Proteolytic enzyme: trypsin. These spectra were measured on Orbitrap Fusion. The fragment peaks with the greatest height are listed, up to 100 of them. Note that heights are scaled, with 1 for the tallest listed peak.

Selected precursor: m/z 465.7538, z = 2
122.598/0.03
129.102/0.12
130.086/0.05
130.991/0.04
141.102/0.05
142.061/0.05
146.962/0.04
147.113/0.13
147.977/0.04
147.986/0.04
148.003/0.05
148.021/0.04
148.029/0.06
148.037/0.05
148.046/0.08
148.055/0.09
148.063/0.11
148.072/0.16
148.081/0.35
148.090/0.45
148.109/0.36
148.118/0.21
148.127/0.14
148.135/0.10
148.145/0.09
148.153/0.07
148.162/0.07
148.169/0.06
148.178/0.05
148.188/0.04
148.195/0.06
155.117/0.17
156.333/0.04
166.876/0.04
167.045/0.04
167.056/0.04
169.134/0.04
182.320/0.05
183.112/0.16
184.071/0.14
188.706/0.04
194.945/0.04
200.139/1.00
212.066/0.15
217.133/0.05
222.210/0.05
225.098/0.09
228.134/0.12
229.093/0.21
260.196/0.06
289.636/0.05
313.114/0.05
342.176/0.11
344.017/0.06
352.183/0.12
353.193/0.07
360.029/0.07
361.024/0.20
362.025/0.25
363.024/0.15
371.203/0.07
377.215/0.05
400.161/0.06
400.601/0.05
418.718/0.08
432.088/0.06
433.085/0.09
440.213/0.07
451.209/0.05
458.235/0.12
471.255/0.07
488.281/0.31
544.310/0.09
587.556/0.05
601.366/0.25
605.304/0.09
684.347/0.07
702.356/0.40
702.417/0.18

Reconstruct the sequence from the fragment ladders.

The precursor ion at m/z 465.7538 carries charge 2+, so its neutral mass is 929.493 Da.

y series from the C-terminal end, starting value H2O + H+ (19.018):
y1 147.113: +128.095 = K
y2 260.196: +113.083 = L/I
y4 488.281: +228.085 = maybe M + P, or N + N; order not shown
y5 601.366: +113.085 = L/I
y6 702.417: +101.051 = T
MH+ exceeds the last y ion by 228.08, corresponding to maybe M + P, or N + N; order not shown

These singly charged ions give only part of the sequence: (228.08 Da)TL(228.085 Da)LK. L stands for leucine or isoleucine, which have the same mass.

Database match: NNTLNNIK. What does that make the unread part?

228.08: NN, 228.086 by calculation
228.085: NN, 228.086 by calculation
Calculated mass 929.493 Da; observed 929.493 Da.

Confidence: high
Ions assigned:
  129.102 y1-H2O
  130.086 y1-NH3
  147.113 y1
  212.066 b2-NH3
  229.093 b2
  260.196 y2
  313.114 b3-NH3
  471.255 y4-NH3
  488.281 y4
  601.366 y5
  702.417 y6